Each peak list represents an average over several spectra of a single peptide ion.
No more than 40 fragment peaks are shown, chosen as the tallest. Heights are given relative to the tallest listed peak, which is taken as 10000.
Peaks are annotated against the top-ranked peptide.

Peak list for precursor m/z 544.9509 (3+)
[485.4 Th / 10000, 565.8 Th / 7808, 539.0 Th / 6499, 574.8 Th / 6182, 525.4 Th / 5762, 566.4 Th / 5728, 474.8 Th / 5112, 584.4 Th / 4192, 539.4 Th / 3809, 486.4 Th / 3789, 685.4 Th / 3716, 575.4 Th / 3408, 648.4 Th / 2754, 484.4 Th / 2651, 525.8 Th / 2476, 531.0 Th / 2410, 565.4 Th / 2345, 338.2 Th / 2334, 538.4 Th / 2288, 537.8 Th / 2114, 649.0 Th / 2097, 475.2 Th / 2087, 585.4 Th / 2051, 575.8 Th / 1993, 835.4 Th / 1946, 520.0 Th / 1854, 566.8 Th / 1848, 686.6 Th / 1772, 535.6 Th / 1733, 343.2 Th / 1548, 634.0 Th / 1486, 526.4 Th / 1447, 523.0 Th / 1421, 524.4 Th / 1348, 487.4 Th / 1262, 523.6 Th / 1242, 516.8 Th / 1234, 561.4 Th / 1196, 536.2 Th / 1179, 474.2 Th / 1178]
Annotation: [(338.2, "y2+"), (343.2, "y5++"), (474.8, "b9++"), (485.4, "y3+"), (486.4, "y3+ iso1"), (525.4, "b10++"), (539.0, "prec-H2O+++"), (565.4, "y9++"), (574.8, "b11++"), (584.4, "y4+"), (585.4, "y4+ iso1"), (648.4, "b12++"), (685.4, "y5+"), (686.6, "y5+ iso1"), (835.4, "b8+")]
Likeliest peptide: GHLVPSDEITVFYR
Estimated confidence: 90%
Calculated mass: 1631.8308 Da
Explained intensity: 51%
Backbone bonds with an ion: 6 of 13

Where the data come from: organism=Danio rerio. For these spectra the fragmentation method was CID. The fragment scans are low resolution (about ±0.5 m/z).